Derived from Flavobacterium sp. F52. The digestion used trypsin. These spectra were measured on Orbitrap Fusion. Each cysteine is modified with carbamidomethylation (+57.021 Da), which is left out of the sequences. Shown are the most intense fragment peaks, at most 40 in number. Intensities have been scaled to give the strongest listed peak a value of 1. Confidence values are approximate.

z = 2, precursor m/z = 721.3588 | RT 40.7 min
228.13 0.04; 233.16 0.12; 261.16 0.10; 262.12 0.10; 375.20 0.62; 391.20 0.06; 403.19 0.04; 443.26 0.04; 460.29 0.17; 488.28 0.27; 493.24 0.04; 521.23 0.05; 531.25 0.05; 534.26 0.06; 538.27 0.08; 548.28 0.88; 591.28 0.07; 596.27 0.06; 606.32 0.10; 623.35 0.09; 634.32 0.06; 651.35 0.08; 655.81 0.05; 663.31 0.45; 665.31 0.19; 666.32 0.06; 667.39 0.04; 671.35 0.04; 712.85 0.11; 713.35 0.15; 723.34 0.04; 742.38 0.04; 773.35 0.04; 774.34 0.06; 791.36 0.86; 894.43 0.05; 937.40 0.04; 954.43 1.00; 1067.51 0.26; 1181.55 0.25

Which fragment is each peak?
228.13 is internal-NL; 233.16 is a2; 261.16 is b2; 262.12 is internal-FN; 375.20 is b3; 391.20 is internal-NLY; 460.29 is a4; 488.28 is b4; 531.25 is y4-NH3; 534.26 is y8 2+; 538.27 is internal-FNLY; 548.28 is y4; 591.28 is y9 2+; 623.35 is a5; 634.32 is b5-NH3; 651.35 is b5; 655.81 is y10-H2O 2+; 663.31 is y5; 712.85 is prec-NH3 2+; 713.35 is prec-NH3 2+ isotope; 773.35 is y6-H2O; 774.34 is y6-NH3; 791.36 is y6; 894.43 is b7; 937.40 is y7-NH3; 954.43 is y7; 1067.51 is y8; 1181.55 is y9

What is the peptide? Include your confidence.
IFNLYQDPFER (prob. 99%)